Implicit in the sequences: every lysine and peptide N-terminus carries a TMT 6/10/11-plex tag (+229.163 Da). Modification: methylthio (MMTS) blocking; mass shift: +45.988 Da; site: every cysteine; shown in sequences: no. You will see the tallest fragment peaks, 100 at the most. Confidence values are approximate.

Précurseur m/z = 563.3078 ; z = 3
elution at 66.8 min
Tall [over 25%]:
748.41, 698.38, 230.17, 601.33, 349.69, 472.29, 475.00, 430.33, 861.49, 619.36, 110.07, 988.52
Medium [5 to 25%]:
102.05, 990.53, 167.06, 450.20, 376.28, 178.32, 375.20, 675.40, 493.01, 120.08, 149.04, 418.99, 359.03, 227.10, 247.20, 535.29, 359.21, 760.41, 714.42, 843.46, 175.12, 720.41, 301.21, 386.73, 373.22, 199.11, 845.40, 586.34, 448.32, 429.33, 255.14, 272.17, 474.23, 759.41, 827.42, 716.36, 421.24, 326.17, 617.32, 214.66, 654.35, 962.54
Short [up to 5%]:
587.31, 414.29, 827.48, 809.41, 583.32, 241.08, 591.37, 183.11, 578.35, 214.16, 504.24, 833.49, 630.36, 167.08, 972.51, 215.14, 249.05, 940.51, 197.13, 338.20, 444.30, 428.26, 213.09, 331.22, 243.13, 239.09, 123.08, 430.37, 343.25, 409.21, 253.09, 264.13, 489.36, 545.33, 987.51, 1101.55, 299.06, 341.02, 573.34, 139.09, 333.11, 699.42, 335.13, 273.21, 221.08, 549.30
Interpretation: ELFELEPEVTPR (confidence 0.99)
PTMs: only the fixed ones | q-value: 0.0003 | Protein match: Isoform 3 of Titin (Ttn, A2ASS6-3) | Protein positions: 4081-4092
Peak assignments: 175.12: y1 +R; 272.17: y2 +P; 373.22: y3 +T; 601.33: y5 +EV; 698.38: y6 +P; 349.69: y6 2+; 827.42: y7 +E; 940.51: y8 +L; 359.21: b1 +E; 472.29: b2 +L; 619.36: b3 +F; 748.41: b4 +E; 861.49: b5 +L; 990.53: b6 +E; 255.14: y2-NH3; 583.32: y5-H2O; 809.41: y7-H2O; 331.22: a1; 444.30: a2; 591.37: a3; 720.41: a4; 833.49: a5; 962.54: a6; 199.11: int. TP; 215.14: int. EL-CO; 227.10: int. EP; 243.13: int. EL; 326.17: int. PEV; 102.05: E immonium; 120.08: F immonium; 230.17: cleaved tag

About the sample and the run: Taxon: Mus musculus. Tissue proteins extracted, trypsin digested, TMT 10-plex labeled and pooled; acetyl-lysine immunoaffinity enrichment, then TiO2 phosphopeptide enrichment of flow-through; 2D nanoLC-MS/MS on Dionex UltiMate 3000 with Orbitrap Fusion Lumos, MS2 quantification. Sample conditions: strain: C57BL/6J; material: quadriceps muscle; extract: TiO2 phosphopeptide enrichment (acetyl-lysine flow-through); sex: female; mixed groups: young, aged, aged + Corylin, pooled reference. The peptides come from proteins digested with trypsin. Instrument: Orbitrap Fusion Lumos.